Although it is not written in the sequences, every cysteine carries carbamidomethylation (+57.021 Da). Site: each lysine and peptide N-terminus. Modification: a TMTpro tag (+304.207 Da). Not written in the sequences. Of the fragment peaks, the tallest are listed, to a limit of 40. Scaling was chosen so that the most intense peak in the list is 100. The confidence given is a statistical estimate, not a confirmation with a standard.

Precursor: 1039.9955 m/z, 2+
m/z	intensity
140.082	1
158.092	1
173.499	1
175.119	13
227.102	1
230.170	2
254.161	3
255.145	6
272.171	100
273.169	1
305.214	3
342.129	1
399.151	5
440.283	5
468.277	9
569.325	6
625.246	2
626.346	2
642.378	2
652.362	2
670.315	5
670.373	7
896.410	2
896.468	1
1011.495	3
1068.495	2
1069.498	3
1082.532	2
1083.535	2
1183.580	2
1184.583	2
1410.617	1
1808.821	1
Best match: YTTPEDATPEPGEDPR
Estimated confidence: firm, 99%
Lower-ranked matches: none found
PTMs: only the fixed ones; Formula: C83[13C]7H136N20[15N]2O34; Calculated mass: 2077.9765 Da; Explained intensity: 95%; Bond coverage: 10 of 15; Precursor neutral mass: 2077.976 Da; Order not fixed by the main ion series: P4-E5, P9-E10, P11-D14
What each peak is:
* 158.092 = y1-NH3
* 175.119 = y1
* 227.102 = internal PE
* 254.161 = y2-H2O
* 255.145 = y2-NH3
* 272.171 = y2
* 305.214 = whole tag
* 342.129 = internal PED
* 399.151 = internal PGED
* 440.283 = a1
* 468.277 = b1
* 569.325 = b2
* 625.246 = internal PEPGED
* 642.378 = a3
* 652.362 = b3-H2O
* 670.315 = y6
* 670.373 = b3
* 896.410 = y8
* 896.468 = b5
* 1011.495 = b6
* 1068.495 = y10
* 1069.498 = y10 M+1
* 1082.532 = b7
* 1083.535 = b7 M+1
* 1183.580 = b8
* 1184.583 = b8 M+1

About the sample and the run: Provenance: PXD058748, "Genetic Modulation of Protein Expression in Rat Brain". The sample material stems from Rattus norvegicus. The sample: material: whole brain. Enzymatic digestion was performed using trypsin. Fragmentation by HCD; spectra measured on Orbitrap Fusion.